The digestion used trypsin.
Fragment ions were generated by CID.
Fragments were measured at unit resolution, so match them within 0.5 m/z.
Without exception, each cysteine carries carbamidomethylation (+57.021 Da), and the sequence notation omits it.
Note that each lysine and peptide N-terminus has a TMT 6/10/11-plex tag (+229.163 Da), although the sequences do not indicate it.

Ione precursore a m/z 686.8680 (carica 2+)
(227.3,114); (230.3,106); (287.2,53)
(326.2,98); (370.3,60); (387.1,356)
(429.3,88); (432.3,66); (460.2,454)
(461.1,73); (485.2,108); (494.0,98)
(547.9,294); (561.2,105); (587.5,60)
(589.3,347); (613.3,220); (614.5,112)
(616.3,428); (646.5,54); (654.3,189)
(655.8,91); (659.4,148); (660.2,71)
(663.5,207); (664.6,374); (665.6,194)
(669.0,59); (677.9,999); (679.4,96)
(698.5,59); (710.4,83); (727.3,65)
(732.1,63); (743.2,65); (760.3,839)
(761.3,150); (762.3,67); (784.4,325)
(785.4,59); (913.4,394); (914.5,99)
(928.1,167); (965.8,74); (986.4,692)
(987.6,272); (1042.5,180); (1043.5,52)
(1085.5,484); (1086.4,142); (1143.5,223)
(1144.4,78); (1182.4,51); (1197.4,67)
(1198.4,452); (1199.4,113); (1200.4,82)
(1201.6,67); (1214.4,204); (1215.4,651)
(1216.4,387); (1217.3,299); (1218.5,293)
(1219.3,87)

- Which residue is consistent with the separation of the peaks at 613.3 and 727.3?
  Subtraction gives 114.0, which matches the residue mass of asparagine (N) (114.0).

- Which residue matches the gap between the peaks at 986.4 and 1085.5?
  The match is valine (V): gap 99.1, residue mass 99.1.

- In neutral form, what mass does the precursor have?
  From (m/z − 1.00728) × 2 we get 1371.721 Da.

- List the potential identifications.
  1) TEEGNPEVLR (99%)

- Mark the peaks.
  387.1	y3+
613.3	y5+
727.3	y6+
784.4	y7+
913.4	y8+
1042.5	y9+
460.2	b2+
589.3	b3+
760.3	b5+
986.4	b7+
1085.5	b8+
1198.4	b9+
370.3	y3-NH3+
710.4	y6-NH3+
743.2	b5-NH3+
432.3	a2+
561.2	a3+
677.9	p-H2O++
461.1	b2+ isotope
761.3	b5+ isotope
785.4	y7+ isotope
914.5	y8+ isotope
987.6	b7+ isotope
1043.5	y9+ isotope
1086.4	b8+ isotope
1199.4	b9+ isotope

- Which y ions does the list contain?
  y3, y5, y6, y7, y8 and y9.

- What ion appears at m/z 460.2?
  Peak at m/z 460.2, assigned b2+: the first 2 residues (TE), charge 1+.